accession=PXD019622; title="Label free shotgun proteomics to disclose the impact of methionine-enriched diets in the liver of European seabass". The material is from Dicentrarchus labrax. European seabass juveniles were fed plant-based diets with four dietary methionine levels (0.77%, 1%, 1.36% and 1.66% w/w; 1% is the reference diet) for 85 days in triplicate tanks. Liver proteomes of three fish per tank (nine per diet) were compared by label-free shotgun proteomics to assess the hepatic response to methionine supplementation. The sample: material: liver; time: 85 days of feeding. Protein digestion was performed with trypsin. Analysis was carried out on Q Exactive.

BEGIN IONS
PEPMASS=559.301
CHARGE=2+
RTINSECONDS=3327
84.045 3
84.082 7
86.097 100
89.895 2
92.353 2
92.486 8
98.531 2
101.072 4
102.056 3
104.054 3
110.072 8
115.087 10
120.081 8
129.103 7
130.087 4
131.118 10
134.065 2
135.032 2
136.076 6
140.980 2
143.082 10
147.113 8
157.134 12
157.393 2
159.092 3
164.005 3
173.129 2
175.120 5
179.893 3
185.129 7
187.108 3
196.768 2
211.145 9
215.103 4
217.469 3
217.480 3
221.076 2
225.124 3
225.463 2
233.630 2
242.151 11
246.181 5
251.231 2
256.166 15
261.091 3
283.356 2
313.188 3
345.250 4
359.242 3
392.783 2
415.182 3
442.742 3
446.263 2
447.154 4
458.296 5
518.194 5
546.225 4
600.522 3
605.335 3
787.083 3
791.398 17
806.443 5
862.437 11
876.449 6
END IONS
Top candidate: AALAGEMEVVK
How sure: 99%
PTMs: none
Formula: C48H84N12O16S
Theoretical neutral mass: 1116.5849 Da
Matched intensity: 62%
Measured neutral mass: 1116.587 Da
Fragment annotation: 84.045 = imm. E-H2O, 84.082 = imm. K-NH3, 86.097 = imm. L/I, 102.056 = imm. E, 104.054 = imm. M, 115.087 = a2, 129.103 = y1-H2O, 130.087 = y1-NH3, 143.082 = b2, 147.113 = y1, 157.134 = internal AL-CO, 185.129 = internal AL, 242.151 = internal LAG, 246.181 = y2, 256.166 = b3, 261.091 = internal EM, 313.188 = internal ALAG, 345.250 = y3, 447.154 = internal GEME, 605.335 = y5, 791.398 = y7, 862.437 = y8